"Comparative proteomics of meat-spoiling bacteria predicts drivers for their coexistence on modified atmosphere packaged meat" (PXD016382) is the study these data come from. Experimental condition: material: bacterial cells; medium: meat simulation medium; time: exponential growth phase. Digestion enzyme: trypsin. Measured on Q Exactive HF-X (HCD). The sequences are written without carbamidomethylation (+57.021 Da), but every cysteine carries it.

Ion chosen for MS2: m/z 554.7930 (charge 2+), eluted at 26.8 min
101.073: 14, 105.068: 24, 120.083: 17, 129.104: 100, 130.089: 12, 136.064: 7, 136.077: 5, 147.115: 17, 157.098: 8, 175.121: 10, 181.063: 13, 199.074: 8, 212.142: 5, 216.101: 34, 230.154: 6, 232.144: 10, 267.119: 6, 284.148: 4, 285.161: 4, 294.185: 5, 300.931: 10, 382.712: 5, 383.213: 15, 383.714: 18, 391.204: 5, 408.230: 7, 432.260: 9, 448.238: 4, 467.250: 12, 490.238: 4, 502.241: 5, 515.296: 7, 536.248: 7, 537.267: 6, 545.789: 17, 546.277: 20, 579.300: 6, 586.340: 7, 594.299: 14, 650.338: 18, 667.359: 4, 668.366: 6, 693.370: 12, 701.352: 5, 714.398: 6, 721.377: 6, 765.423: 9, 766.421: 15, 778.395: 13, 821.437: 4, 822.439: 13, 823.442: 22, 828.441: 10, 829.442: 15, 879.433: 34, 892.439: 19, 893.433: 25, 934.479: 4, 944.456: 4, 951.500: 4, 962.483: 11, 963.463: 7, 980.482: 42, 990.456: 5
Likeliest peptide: KTGEVGENFK [99%]
Chemical formula: C48H77N13O17
Intensity explained: 44%
Cleavages seen: 8 of 9
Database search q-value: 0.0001
Source protein: YkyA family protein (RAK27_01045, A0AAW9JNS2)
Protein positions: 85-94
Measured neutral mass: 1107.571 Da
Stretches of unproven order: G3-E4
Assignments:
101.073: 14 <?>, 105.068: 24 <?>, 120.083: 17 <immonium F>, 129.104: 100 <y1-H2O>, 130.089: 12 <y1-NH3>, 136.064: 7 <?>, 136.077: 5 <?>, 147.115: 17 <y1>, 157.098: 8 <?>, 175.121: 10 <?>, 181.063: 13 <?>, 199.074: 8 <?>, 212.142: 5 <b2-H2O>, 216.101: 34 <?>, 230.154: 6 <b2>, 232.144: 10 <?>, 267.119: 6 <?>, 284.148: 4 <?>, 285.161: 4 <?>, 294.185: 5 <y2>, 300.931: 10 <?>, 382.712: 5 <?>, 383.213: 15 <?>, 383.714: 18 <?>, 391.204: 5 <y3-NH3>, 408.230: 7 <y3>, 432.260: 9 <?>, 448.238: 4 <?>, 467.250: 12 <?>, 490.238: 4 <?>, 502.241: 5 <?>, 515.296: 7 <b5>, 536.248: 7 <?>, 537.267: 6 <y4>, 545.789: 17 <p-H2O^2+>, 546.277: 20 <p-NH3^2+>, 579.300: 6 <?>, 586.340: 7 <?>, 594.299: 14 <y5>, 650.338: 18 <?>, 667.359: 4 <?>, 668.366: 6 <?>, 693.370: 12 <y6>, 701.352: 5 <b7>, 714.398: 6 <?>, 721.377: 6 <?>, 765.423: 9 <?>, 766.421: 15 <?>, 778.395: 13 <?>, 821.437: 4 <?>, 822.439: 13 <?>, 823.442: 22 <?>, 828.441: 10 <?>, 829.442: 15 <?>, 879.433: 34 <y8>, 892.439: 19 <?>, 893.433: 25 <?>, 934.479: 4 <a9>, 944.456: 4 <b9-H2O>, 951.500: 4 <?>, 962.483: 11 <b9>, 963.463: 7 <y9-NH3>, 980.482: 42 <y9>, 990.456: 5 <?>
Likely co-fragmented peptide: SQNGAAM[Oxidation]SIGR/2 at m/z 554.27, with y1 175.121, b2 216.101, y2 232.144, y4 432.260, y5 579.300, y6 650.338, y7 721.377, y8 778.395, y9 892.439